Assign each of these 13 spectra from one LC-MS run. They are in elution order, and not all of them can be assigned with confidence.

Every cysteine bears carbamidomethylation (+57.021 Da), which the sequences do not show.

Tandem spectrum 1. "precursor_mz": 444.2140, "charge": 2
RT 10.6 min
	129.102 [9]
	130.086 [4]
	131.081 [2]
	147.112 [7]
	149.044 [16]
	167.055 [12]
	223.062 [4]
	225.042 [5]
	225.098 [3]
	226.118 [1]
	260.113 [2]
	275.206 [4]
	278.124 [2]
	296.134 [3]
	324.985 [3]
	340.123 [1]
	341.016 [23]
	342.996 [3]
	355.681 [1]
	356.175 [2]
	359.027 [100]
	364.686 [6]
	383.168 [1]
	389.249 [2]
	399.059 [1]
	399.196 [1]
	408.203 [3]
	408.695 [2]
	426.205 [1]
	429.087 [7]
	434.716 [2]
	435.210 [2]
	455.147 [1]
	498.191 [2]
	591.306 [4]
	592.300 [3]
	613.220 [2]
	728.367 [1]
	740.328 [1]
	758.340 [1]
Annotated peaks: [(129.102, "y1-H2O+"), (130.086, "y1-NH3+"), (131.081, "a2+"), (147.112, "y1+"), (275.206, "y2+"), (278.124, "b3-H2O+"), (296.134, "b3+"), (355.681, "y6-H2O++"), (356.175, "y6-NH3++"), (364.686, "y6++"), (383.168, "b4+"), (389.249, "y3+"), (399.196, "y7-H2O++"), (408.203, "y7++"), (434.716, "prec-H2O++"), (435.210, "prec-NH3++"), (498.191, "b5+"), (591.306, "y5+"), (728.367, "y6+"), (740.328, "b7+")]
Peptide: ASHSDNKK with an M+1 precursor (85%)
Matched intensity: 24%
Cleavages seen: 7 of 7

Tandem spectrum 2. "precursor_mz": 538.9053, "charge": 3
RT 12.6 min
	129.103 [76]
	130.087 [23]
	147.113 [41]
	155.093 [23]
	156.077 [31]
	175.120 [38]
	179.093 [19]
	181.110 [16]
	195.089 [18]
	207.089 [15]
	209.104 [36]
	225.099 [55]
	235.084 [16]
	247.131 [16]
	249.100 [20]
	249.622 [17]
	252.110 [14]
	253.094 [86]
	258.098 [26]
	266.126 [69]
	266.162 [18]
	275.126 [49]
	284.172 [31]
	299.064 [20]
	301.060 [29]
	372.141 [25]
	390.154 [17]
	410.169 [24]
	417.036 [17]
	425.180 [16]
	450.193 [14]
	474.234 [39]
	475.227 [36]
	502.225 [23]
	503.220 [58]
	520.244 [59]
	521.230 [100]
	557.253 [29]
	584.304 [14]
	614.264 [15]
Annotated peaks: [(175.120, "y1+"), (247.131, "a2+"), (275.126, "b2+")]
Peptide: HHHTHDHEAGSGHR (25%)

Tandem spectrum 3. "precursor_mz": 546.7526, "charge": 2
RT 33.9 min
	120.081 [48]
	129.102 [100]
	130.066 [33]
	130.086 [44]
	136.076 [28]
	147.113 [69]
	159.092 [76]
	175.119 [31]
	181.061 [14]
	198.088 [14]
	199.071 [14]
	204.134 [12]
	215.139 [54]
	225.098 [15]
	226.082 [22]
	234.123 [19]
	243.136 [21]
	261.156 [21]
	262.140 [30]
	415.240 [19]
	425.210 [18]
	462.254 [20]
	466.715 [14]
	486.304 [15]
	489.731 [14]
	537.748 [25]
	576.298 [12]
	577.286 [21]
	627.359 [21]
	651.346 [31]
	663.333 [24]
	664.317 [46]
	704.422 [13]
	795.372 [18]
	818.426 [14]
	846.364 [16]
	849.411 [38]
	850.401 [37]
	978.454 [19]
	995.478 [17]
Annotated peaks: [(129.102, "y1-H2O+"), (130.086, "y1-NH3+"), (147.113, "y1+"), (159.092, "immonium W"), (225.098, "b2-H2O+"), (226.082, "b2-NH3+"), (262.140, "y2+"), (462.254, "y4+"), (537.748, "prec-H2O++"), (577.286, "y5+"), (664.317, "y6+"), (850.401, "y7+")]
Peptide: QNWSDSIN[Deamidated]K (95%)
Mass error: +2.1 ppm
Matched intensity: 45%
Cleavages seen: 6 of 8

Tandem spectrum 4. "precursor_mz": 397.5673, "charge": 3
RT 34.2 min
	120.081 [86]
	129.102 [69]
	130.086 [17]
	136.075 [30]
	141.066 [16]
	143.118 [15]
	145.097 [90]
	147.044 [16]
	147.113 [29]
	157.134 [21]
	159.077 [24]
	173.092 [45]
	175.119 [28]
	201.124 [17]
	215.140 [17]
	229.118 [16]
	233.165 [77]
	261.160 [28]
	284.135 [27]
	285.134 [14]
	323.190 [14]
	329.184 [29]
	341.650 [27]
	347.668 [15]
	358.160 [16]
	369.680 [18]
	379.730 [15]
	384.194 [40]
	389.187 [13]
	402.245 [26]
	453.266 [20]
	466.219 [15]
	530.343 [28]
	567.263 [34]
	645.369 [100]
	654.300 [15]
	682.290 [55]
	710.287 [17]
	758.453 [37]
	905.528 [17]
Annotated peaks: [(120.081, "immonium F"), (145.097, "a2+"), (173.092, "b2+"), (175.119, "y1+"), (201.124, "IN[Deamidated]-CO internal"), (229.118, "IN[Deamidated] internal"), (233.165, "IF-CO internal"), (261.160, "IF internal"), (323.190, "y5++"), (379.730, "y6++"), (402.245, "y3+"), (453.266, "y7++"), (530.343, "y4+"), (645.369, "y5+"), (758.453, "y6+"), (905.528, "y7+")]
Peptide: TAIFIN[Deamidated]KVQR (99%)
Mass error: -1.5 ppm
Matched intensity: 52%
Cleavages seen: 7 of 9

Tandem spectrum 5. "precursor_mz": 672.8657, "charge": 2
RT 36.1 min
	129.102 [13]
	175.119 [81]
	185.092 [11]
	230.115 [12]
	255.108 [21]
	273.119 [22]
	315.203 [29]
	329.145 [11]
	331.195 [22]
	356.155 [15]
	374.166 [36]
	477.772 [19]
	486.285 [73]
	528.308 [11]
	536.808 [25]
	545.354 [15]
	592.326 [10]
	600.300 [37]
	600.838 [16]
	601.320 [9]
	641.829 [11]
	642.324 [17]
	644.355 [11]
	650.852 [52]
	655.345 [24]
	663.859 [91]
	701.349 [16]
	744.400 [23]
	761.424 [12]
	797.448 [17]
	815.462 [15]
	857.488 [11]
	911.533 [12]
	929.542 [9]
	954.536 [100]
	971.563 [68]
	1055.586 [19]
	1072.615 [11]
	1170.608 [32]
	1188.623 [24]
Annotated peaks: [(175.119, "y1+"), (230.115, "QT internal"), (255.108, "b3-H2O+"), (273.119, "b3+"), (356.155, "b4-H2O+"), (374.166, "b4+"), (477.772, "y8-NH3++"), (486.285, "y8++"), (536.808, "y9++"), (545.354, "y4+"), (592.326, "y10-NH3++"), (600.838, "y10++"), (644.355, "y11++"), (663.859, "prec-H2O++"), (744.400, "y6-NH3+"), (761.424, "y6+"), (857.488, "y7-NH3+"), (954.536, "y8-NH3+"), (971.563, "y8+"), (1055.586, "y9-NH3+"), (1072.615, "y9+"), (1170.608, "b11+")]
Peptide: GSQTPLSETLRR (99%)
Mass error: +0.8 ppm
Matched intensity: 68%
Cleavages seen: 7 of 11
Termini: one end was not made by the enzyme

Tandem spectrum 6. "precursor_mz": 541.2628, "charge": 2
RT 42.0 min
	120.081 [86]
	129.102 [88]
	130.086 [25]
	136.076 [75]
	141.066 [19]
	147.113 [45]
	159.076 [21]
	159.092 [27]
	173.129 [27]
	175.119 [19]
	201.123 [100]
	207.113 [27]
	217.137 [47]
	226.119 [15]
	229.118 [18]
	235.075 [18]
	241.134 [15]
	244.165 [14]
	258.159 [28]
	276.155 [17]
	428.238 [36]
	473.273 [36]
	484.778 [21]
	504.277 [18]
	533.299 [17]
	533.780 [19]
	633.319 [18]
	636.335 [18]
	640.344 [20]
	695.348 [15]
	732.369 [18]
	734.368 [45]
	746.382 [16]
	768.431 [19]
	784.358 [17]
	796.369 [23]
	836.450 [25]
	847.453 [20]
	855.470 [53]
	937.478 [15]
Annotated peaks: [(175.119, "y1+"), (235.075, "b2+"), (504.277, "y4+"), (633.319, "y5+"), (734.368, "y6+"), (847.453, "y7+")]
Peptide: M[Oxidation]SLTESELR (90%)
Mass error: -1.0 ppm
Matched intensity: 12%
Cleavages seen: 5 of 8
Termini: one end was not made by the enzyme

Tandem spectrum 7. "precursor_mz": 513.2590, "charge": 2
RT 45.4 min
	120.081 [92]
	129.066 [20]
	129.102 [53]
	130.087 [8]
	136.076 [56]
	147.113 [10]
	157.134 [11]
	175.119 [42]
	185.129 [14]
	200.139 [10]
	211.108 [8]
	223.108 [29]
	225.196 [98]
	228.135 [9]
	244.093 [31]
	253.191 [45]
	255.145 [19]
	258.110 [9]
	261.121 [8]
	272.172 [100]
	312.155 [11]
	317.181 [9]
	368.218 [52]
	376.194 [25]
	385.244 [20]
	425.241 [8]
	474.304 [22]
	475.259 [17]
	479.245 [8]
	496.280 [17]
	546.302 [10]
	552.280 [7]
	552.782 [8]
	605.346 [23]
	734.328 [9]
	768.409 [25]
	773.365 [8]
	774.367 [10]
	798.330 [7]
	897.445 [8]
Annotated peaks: [(129.066, "b2+"), (136.076, "immonium Y"), (175.119, "y1+"), (258.110, "b3+"), (376.194, "y6-NH3++"), (474.304, "y4+"), (605.346, "y5+"), (768.409, "y6+"), (897.445, "y7+")]
Peptide: GAEYMSIVR (99%)
Mass error: +2.2 ppm
Matched intensity: 24%
Cleavages seen: 5 of 8
Termini: one end was not made by the enzyme

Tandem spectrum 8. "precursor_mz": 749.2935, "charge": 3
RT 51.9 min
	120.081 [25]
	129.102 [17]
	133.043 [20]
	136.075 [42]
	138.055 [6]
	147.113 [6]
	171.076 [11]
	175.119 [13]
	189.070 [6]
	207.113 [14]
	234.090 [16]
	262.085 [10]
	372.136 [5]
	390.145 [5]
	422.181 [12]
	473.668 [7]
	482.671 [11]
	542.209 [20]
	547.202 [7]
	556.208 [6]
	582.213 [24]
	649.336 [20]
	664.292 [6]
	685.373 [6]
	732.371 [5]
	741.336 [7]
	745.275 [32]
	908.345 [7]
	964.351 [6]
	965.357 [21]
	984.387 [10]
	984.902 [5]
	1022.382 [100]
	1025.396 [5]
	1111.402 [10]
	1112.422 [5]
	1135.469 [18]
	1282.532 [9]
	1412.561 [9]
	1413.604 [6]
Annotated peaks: [(120.081, "immonium F"), (133.043, "a1+"), (136.075, "immonium Y"), (175.119, "y1+"), (234.090, "a2+"), (262.085, "b2+"), (372.136, "b3-H2O+"), (390.145, "b3+"), (422.181, "y3+"), (473.668, "b7-H2O++"), (482.671, "b7++"), (547.202, "b8-H2O++"), (556.208, "b8++"), (582.213, "y4+"), (745.275, "y5+"), (908.345, "y6+"), (964.351, "b7+"), (965.357, "y7+"), (984.387, "y15-NH3++"), (1022.382, "y8+"), (1111.402, "b8+"), (1135.469, "y9+"), (1282.532, "y10+")]
Peptide: CTQFCH[Oxidation]NFIGGYYCSCR (65%)

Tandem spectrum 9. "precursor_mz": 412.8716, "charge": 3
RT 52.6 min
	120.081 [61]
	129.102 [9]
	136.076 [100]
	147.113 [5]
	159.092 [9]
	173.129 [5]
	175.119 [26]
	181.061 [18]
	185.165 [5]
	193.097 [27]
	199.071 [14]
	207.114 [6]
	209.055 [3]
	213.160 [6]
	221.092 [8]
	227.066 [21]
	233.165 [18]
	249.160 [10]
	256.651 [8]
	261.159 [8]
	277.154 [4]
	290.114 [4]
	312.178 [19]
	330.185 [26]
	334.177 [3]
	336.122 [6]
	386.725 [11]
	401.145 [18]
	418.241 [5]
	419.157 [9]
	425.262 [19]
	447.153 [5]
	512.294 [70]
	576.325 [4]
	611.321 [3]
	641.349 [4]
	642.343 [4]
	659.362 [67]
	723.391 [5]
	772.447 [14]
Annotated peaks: [(120.081, "immonium F"), (136.076, "immonium Y"), (175.119, "y1+"), (193.097, "GY-CO internal"), (221.092, "GY internal"), (227.066, "b2-H2O+"), (233.165, "IF-CO internal"), (249.160, "YI-CO internal"), (256.651, "y4++"), (261.159, "IF internal"), (277.154, "YI internal"), (312.178, "y2+"), (330.185, "y5++"), (334.177, "GYI internal"), (386.725, "y6++"), (425.262, "y3+"), (447.153, "b4-H2O+"), (512.294, "y4+"), (641.349, "y5-H2O+"), (659.362, "y5+"), (772.447, "y6+")]
Peptide: Q[Deamidated]DGYIFSLHR (95%)
Mass error: -0.4 ppm
Matched intensity: 79%
Cleavages seen: 6 of 9

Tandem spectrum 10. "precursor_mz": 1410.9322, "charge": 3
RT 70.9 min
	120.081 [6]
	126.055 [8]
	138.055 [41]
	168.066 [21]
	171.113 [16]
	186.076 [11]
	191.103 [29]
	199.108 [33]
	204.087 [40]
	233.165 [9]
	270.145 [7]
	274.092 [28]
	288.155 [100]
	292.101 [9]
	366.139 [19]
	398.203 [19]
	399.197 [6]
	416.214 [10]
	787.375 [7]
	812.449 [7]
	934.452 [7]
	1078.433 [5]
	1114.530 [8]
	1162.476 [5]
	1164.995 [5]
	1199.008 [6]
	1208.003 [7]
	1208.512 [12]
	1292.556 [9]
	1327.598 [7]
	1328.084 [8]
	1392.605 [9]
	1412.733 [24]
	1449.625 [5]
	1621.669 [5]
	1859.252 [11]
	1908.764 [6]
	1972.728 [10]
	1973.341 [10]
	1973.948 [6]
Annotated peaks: [(120.081, "immonium F"), (191.103, "y2+"), (233.165, "a2+"), (270.145, "y3-H2O+"), (288.155, "y3+"), (398.203, "y4-H2O+"), (416.214, "y4+"), (787.375, "b6+"), (934.452, "b7+"), (1199.008, "b21-H2O++"), (1208.003, "b21++"), (1208.512, "b21++ 13C"), (1327.598, "b24++"), (1621.669, "b29++")]
Peptide: FLPEYHFGGSDLCSDDRETTSPAAENTEDEETDVQPTA (60%)

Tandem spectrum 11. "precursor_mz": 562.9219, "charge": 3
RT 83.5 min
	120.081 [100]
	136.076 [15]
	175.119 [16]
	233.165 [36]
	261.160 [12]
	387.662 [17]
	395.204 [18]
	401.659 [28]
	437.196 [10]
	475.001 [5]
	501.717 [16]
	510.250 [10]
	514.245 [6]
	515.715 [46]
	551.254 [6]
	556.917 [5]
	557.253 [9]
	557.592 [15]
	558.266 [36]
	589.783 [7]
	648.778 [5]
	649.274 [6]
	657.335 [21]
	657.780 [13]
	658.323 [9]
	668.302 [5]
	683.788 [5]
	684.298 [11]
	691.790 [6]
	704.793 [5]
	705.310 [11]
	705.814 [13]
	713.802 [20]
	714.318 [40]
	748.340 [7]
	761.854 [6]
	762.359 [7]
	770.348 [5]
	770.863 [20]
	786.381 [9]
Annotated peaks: [(120.081, "immonium F"), (136.076, "immonium Y"), (175.119, "y1+"), (233.165, "a2+"), (261.160, "b2+"), (395.204, "y3+"), (556.917, "prec-H2O+++"), (557.253, "prec-H2O+++ 13C"), (557.592, "prec-H2O+++ 13C2"), (558.266, "y4+"), (657.335, "y5+"), (704.793, "y11-H2O++"), (713.802, "y11++"), (770.348, "y12++"), (786.381, "y6+")]
Peptide: FLTLCEVEVYGYR and a calcium ion in place of two protons (+37.947 Da), position not fixed by the fragments (90%)

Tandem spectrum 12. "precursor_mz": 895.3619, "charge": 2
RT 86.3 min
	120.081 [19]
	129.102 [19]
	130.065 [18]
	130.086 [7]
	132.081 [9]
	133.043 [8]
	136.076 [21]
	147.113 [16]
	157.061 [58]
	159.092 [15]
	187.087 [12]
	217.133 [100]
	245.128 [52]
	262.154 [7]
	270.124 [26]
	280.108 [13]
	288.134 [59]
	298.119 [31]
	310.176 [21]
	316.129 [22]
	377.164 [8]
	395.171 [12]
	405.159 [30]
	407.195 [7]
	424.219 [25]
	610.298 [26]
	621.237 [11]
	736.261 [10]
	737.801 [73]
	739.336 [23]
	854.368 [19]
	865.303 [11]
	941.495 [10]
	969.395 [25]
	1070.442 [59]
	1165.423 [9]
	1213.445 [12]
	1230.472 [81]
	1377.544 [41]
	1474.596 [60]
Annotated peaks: none
Peptide: no confident match

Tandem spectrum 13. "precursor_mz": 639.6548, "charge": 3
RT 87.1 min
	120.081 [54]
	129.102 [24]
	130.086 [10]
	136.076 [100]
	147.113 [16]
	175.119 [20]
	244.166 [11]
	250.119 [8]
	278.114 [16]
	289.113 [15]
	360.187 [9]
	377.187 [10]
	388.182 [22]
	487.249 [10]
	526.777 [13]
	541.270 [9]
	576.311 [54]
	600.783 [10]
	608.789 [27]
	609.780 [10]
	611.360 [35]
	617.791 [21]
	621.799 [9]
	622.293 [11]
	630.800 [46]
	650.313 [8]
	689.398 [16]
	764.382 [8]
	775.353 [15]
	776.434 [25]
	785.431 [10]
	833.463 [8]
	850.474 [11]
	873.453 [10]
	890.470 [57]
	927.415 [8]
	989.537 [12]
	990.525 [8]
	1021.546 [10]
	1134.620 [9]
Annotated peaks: [(136.076, "immonium Y"), (175.119, "y1+"), (250.119, "YN-CO internal"), (278.114, "YN internal"), (289.113, "b3+"), (360.187, "a4+"), (388.182, "b4+"), (487.249, "b5+"), (576.311, "y5+"), (650.313, "b6+"), (689.398, "y6+"), (776.434, "y7+"), (873.453, "y8-NH3+"), (890.470, "y8+"), (927.415, "b8+"), (989.537, "y9+")]
Peptide: SSNVVYNYVNSISNSLR with an M+1 precursor (99%)
Matched intensity: 50%
Cleavages seen: 10 of 16

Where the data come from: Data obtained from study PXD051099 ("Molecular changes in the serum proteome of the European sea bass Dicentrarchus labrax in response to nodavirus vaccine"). Sample from Dicentrarchus labrax. The sample: material: blood serum. For digestion, trypsin was used. Instrument of acquisition: Orbitrap Exploris 480.